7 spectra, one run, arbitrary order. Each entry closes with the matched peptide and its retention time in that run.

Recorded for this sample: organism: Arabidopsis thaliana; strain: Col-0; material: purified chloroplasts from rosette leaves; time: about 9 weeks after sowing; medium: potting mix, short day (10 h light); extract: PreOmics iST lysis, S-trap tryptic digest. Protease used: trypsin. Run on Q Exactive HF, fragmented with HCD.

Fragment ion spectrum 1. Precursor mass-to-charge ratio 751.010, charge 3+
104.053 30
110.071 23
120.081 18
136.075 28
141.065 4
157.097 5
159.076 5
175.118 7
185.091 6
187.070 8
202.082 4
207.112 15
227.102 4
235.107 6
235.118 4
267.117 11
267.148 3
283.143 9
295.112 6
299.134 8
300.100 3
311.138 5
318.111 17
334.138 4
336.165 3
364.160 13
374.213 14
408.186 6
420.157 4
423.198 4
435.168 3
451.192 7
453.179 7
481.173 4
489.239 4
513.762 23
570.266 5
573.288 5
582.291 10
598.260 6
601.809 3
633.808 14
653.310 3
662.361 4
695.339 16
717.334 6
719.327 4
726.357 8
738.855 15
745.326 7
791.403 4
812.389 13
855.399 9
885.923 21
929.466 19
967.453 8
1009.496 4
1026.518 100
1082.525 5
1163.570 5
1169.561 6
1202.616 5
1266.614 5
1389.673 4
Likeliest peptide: ADMYFFSPEHPPLTEDAQR (confidence 99%)
Fragment annotation: 104.053 (M immonium); 110.071 (H immonium); 120.081 (F immonium); 136.075 (Y immonium); 157.097 (int SP-CO); 159.076 (a2); 175.118 (y1); 185.091 (int SP); 187.070 (b2); 207.112 (int FS-CO); 227.102 (int PE); 235.107 (int FS); 235.118 (int HP); 267.117 (int MY-CO); 283.143 (int YF-CO); 295.112 (int MY); 300.100 (b3-H2O); 311.138 (int YF); 318.111 (b3); 364.160 (int PEH); 374.213 (y3); 451.192 (int SPEH); 453.179 (a4); 481.173 (b4); 489.239 (y4); 513.762 (y9(2+)); 573.288 (y10-H2O(2+)); 582.291 (y10(2+)); 653.310 (int PPLTED); 695.339 (y12(2+)); 719.327 (y6); 738.855 (y13(2+)); 745.326 (precursor-NH3(3+)); 812.389 (y14(2+)); 885.923 (y15(2+)); 929.466 (y8); 967.453 (y16(2+)); 1009.496 (y9-NH3); 1026.518 (y9); 1163.570 (y10); 1389.673 (y12)
RT: 110.8 min

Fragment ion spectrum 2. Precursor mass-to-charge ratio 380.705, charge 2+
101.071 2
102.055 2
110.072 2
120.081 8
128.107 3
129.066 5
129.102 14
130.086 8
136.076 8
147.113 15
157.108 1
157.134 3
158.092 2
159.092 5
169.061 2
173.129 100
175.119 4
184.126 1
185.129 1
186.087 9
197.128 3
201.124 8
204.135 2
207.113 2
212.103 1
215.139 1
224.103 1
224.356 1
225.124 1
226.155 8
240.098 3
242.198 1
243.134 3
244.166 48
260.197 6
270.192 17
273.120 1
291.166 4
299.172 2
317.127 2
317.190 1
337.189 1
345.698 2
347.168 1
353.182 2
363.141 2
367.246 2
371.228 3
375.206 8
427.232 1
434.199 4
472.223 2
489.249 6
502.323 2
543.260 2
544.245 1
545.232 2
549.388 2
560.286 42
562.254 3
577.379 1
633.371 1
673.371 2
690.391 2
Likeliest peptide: SLANMPK (confidence 99%)
Fragment annotation: 129.102 (y1-H2O); 130.086 (y1-NH3); 147.113 (y1); 157.134 (int LA-CO); 158.092 (int AN-CO); 173.129 (a2); 185.129 (int LA); 186.087 (int AN); 201.124 (b2); 226.155 (y2-H2O); 244.166 (y2); 299.172 (int LAN); 317.127 (int ANM); 337.189 (y6(2+)); 375.206 (y3); 472.223 (y4-NH3); 489.249 (y4); 543.260 (y5-NH3); 560.286 (y5); 673.371 (y6)
RT: 25.7 min

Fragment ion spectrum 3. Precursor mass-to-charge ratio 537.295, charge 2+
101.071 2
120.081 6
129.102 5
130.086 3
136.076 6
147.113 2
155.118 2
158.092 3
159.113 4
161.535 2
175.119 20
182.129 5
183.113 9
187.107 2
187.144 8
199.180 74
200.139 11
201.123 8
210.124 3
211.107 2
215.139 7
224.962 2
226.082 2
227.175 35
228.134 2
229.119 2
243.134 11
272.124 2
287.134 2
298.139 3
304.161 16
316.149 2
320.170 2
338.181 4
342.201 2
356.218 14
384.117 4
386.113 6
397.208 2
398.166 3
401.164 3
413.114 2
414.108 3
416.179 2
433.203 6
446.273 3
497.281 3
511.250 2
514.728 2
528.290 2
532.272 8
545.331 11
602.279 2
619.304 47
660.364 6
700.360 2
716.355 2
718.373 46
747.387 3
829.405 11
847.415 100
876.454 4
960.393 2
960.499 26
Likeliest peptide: ILEVSVEER (confidence 99%)
Fragment annotation: 158.092 (y1-NH3); 159.113 (int VS-CO); 175.119 (y1); 187.107 (int VS); 199.180 (a2); 201.123 (int EV-CO); 211.107 (int EV-H2O); 215.139 (int LE-CO); 227.175 (b2); 229.119 (int EV); 243.134 (int LE); 287.134 (y2-NH3); 298.139 (int EVS-H2O); 304.161 (y2); 316.149 (int EVS); 342.201 (int LEV); 356.218 (b3); 416.179 (y3-NH3); 433.203 (y3); 528.290 (precursor-H2O(2+)); 532.272 (y4); 602.279 (y5-NH3); 619.304 (y5); 700.360 (y6-H2O); 718.373 (y6); 829.405 (y7-H2O); 847.415 (y7); 960.499 (y8)
RT: 52.4 min

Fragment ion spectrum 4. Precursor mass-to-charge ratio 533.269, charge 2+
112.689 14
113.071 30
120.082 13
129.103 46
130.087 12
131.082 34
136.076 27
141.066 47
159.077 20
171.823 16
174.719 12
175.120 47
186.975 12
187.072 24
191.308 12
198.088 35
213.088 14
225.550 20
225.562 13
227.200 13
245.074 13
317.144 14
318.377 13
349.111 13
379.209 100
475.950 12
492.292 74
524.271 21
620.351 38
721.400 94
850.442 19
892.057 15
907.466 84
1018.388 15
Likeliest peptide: GTGETQIGFR (confidence 99%)
Fragment annotation: 120.082 (F immonium); 131.082 (a2); 141.066 (b2-H2O); 159.077 (b2); 175.120 (y1); 187.072 (int GE); 198.088 (b3-H2O); 379.209 (y3); 492.292 (y4); 620.351 (y5); 721.400 (y6); 850.442 (y7); 907.466 (y8)
RT: 36.4 min

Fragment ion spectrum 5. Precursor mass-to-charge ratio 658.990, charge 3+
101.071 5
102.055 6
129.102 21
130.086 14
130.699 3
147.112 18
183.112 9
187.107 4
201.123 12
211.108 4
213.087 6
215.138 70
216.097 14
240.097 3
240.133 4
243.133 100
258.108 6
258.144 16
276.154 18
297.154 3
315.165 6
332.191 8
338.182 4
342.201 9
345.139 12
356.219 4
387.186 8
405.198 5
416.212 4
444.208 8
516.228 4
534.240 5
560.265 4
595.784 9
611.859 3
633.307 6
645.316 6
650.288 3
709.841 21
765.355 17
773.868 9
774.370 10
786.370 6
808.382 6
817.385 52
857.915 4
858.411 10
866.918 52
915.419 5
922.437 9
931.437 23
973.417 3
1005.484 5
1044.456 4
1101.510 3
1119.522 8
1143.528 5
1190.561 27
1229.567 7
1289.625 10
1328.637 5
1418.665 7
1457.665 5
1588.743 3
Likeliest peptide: IEVSQEVANTRDVEEEK (confidence 99%)
Fragment annotation: 101.071 (Q immonium); 102.055 (E immonium); 129.102 (y1-H2O); 130.086 (y1-NH3); 147.112 (y1); 187.107 (int VS); 215.138 (a2); 216.097 (int SQ); 240.097 (int QE-H2O); 243.133 (b2); 258.108 (int QE); 258.144 (y2-H2O); 276.154 (y2); 297.154 (int VSQ-H2O); 315.165 (int VSQ); 342.201 (b3); 345.139 (int SQE); 387.186 (y3-H2O); 405.198 (y3); 444.208 (y7-NH3(2+)); 516.228 (y4-H2O); 534.240 (y4); 560.265 (y9(2+)); 595.784 (y10(2+)); 633.307 (y5); 645.316 (y11(2+)); 709.841 (y12(2+)); 765.355 (y13-NH3(2+)); 773.868 (y13(2+)); 774.370 (y13(2+) 13C); 808.382 (y14-H2O(2+)); 817.385 (y14(2+)); 857.915 (y15-H2O(2+)); 858.411 (y15-NH3(2+)); 866.918 (y15(2+)); 922.437 (y16-H2O(2+)); 931.437 (y16(2+)); 1005.484 (y8); 1101.510 (y9-H2O); 1119.522 (y9); 1190.561 (y10); 1289.625 (y11); 1418.665 (y12)
RT: 49.8 min

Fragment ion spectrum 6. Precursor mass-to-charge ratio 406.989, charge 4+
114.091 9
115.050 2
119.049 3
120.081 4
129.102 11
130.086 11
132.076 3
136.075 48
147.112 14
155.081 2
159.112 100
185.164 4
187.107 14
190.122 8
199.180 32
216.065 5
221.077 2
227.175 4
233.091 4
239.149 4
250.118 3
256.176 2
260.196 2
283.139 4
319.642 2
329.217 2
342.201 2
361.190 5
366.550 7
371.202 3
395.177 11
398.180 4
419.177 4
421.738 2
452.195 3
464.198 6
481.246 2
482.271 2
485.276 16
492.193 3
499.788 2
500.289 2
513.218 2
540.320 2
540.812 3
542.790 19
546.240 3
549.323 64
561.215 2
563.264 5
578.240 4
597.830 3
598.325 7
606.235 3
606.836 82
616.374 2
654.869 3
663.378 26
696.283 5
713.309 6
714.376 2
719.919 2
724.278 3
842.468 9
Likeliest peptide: SVLIDVRPEALREK (confidence 99%)
Fragment annotation: 129.102 (y1-H2O); 130.086 (y1-NH3); 147.112 (y1); 159.112 (a2); 187.107 (b2); 199.180 (int LI-CO); 227.175 (int LI); 256.176 (int VR); 342.201 (int LID); 366.550 (y9(3+)); 371.202 (int DVR); 421.738 (y7(2+)); 482.271 (int VRPE); 499.788 (y8(2+)); 500.289 (y8(2+) 13C); 540.320 (y9-H2O(2+)); 549.323 (y9(2+)); 597.830 (y10-H2O(2+)); 598.325 (y10-NH3(2+)); 606.836 (y10(2+)); 616.374 (y5); 654.869 (y11-NH3(2+)); 663.378 (y11(2+)); 719.919 (y12(2+)); 842.468 (y7)
RT: 83.3 min

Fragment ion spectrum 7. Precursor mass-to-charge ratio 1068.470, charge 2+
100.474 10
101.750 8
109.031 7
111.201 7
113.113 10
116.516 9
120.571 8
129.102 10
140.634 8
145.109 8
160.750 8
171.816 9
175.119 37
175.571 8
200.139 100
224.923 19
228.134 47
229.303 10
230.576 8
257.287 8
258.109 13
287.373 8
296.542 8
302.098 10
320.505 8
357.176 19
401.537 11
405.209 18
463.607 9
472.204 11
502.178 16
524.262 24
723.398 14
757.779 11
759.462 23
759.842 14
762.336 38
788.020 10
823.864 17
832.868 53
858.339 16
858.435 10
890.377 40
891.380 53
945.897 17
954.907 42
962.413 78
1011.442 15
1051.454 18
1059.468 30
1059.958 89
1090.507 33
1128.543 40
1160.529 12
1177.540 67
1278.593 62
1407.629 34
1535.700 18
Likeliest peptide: NIEDEQETSKAENNETER (confidence 99%)
Fragment annotation: 175.119 (y1); 200.139 (a2); 228.134 (b2); 258.109 (int EQ); 357.176 (b3); 405.209 (y3); 472.204 (b4); 502.178 (int EDEQ); 759.842 (y13-NH3(2+)); 762.336 (y6); 823.864 (y14-H2O(2+)); 832.868 (y14(2+)); 858.339 (b7); 890.377 (y15(2+)); 891.380 (y7); 945.897 (y16-H2O(2+)); 954.907 (y16(2+)); 962.413 (y8); 1011.442 (y17(2+)); 1059.468 (precursor-H2O(2+)); 1059.958 (precursor-NH3(2+)); 1090.507 (y9); 1160.529 (y10-NH3); 1177.540 (y10); 1278.593 (y11); 1407.629 (y12); 1535.700 (y13)
RT: 14.9 min